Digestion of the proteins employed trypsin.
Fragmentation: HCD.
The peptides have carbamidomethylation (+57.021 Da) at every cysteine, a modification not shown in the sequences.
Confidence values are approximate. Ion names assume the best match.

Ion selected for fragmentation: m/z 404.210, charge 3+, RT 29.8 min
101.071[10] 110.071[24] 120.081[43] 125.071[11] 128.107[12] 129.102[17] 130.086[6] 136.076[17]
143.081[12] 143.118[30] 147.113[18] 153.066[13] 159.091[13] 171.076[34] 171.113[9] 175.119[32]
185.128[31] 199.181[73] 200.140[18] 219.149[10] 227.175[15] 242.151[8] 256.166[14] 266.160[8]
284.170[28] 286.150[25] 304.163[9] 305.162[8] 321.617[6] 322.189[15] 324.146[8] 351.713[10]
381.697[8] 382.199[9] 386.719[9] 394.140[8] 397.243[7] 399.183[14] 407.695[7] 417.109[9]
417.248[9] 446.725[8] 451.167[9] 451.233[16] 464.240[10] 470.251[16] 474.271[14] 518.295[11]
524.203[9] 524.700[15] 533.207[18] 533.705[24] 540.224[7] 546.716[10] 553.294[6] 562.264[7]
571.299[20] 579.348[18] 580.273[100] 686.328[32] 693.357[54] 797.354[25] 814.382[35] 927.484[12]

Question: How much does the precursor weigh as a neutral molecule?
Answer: 1209.608 Da, obtained as 3 × (m/z − 1.00728).

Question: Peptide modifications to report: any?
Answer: Yes: acetylation on the N-terminus.

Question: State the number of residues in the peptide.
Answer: The peptide is 10 residues long.

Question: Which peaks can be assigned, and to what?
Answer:
y1 +K 147.113
y2 +H 284.170
y3 +W 470.251
y4 +T 571.299
y4^2+ 286.150
y5 +D 686.328
y6 +Q 814.382
y6^2+ 407.695
y7 +I 927.484
y7^2+ 464.240
b2 +[+42.0106]-AG 171.076
b4 +II 397.243
y1-18 129.102
y1-17 130.086
y2-18 266.160
y4-18 553.294
y6-17 797.354
y6-17^2+ 399.183
b2-18 153.066
a2 143.081
a3 256.166
internal DTWH 540.224
immonium Q 101.071
immonium H 110.071
immonium W 159.091

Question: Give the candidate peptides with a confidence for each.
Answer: [+42.0106]-AGIIQDTWHK
How sure: 99%